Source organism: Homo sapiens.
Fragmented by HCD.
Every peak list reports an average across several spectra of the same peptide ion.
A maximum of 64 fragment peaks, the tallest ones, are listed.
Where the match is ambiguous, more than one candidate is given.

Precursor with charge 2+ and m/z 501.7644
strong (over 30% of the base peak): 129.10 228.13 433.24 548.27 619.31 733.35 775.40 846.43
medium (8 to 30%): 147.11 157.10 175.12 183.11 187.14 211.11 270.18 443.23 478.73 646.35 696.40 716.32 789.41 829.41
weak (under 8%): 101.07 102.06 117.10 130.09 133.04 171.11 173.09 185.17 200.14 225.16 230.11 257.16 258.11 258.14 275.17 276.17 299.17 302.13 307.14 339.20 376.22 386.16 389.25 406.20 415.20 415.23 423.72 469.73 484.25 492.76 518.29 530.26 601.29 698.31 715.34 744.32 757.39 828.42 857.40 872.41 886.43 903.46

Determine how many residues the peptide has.
A total of 10 residues.

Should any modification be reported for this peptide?
Modifications to report: none.

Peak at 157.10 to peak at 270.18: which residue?
That is a gap of 113.08, so it matches leucine or isoleucine (L/I) (residue mass 113.08).

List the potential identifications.
GVLNADGTQK (confidence 0.99)

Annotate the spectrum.
101.07  imm Q
129.10  a2
130.09  y1-17
147.11  y1
157.10  b2
200.14  int(LN-28)
228.13  int(LN)
230.11  int(TQ)
257.16  y2-18
258.14  y2-17
270.18  b3
275.17  y2
299.17  int(LNA)
376.22  y3
415.20  y8-17(2+)
415.23  y4-18
423.72  y8(2+)
433.24  y4
492.76  precursor-18(2+)
530.26  y5-18
548.27  y5
601.29  y6-18
619.31  y6
715.34  y7-18
716.32  y7-17
733.35  y7
828.42  y8-18
829.41  y8-17
846.43  y8

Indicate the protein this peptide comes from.
Ferroxidase HEPHL1 (HEPHL1, Q6MZM0), residues 564 to 573.

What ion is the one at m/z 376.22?
Identity of m/z 376.22: y3 - the last 3 residues (TQK), charge 1+.